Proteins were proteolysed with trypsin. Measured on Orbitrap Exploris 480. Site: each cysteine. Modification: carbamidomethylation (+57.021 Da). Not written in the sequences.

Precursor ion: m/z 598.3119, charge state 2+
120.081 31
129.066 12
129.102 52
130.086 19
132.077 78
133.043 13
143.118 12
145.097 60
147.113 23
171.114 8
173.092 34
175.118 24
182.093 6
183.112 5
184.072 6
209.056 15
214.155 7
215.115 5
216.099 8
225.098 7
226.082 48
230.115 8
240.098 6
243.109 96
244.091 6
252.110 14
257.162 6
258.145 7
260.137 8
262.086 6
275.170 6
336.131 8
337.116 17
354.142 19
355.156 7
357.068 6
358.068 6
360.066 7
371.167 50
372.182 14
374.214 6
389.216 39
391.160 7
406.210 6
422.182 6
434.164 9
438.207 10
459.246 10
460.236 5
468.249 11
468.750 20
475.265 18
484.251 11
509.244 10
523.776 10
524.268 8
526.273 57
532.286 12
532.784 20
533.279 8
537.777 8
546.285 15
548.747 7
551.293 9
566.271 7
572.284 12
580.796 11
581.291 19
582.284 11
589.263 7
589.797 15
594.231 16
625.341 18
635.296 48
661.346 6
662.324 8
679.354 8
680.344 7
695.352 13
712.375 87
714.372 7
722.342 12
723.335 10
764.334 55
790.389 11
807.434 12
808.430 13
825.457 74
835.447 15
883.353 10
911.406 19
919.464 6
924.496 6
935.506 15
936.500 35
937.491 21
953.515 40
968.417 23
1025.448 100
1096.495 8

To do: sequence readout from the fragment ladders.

The precursor, m/z 598.3119 with charge state 2+, has neutral mass 1194.609 Da.

In the y series, reading runs from the C-terminus and begins at water plus a proton (19.018):
y1 147.113: +128.095 = K
y2 275.170: +128.057 = Q
y3 389.216: +114.046 = N
y4 526.273: +137.057 = H
y5 625.341: +99.068 = V
y6 712.375: +87.034 = S
y7 825.457: +113.082 = L/I
y8 953.515: +128.058 = Q
Subtract the last y ion from the whole peptide (MH+): 242.10 = possibly N + Q (order not shown)

b series, N-terminal residue first, counted from a proton (1.007):
b2 243.109: +242.102 = possibly N + Q (order not shown)
b3 371.167: +128.058 = Q
b4 484.251: +113.084 = L/I

These singly charged ions give only part of the sequence: [242.102]QLSVHNQK. L stands for leucine or isoleucine, which have the same mass.

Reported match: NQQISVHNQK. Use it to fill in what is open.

The gap of 242.102 is NQ, calculated 242.102.
Its calculated mass is 1194.611 Da, and the precursor gives 1194.609.

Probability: 0.99
Labelled peaks:
y1	147.113
y2	275.170
y3	389.216
y4	526.273
y5	625.341
y6	712.375
y7	825.457
y8	953.515
b2	243.109
b3	371.167
b4	484.251
y1-H2O	129.102
y1-NH3	130.086
y2-H2O	257.162
y2-NH3	258.145
y4-NH3	509.244
y6-NH3	695.352
y7-NH3	808.430
y8-H2O	935.506
y8-NH3++	468.750
y9-H2O++	532.286
b2-H2O	225.098
b2-NH3	226.082
b3-NH3	354.142
b7-NH3	790.389
a2	215.115
p-NH3++	589.797
HN internal	252.110
SVHN internal	438.207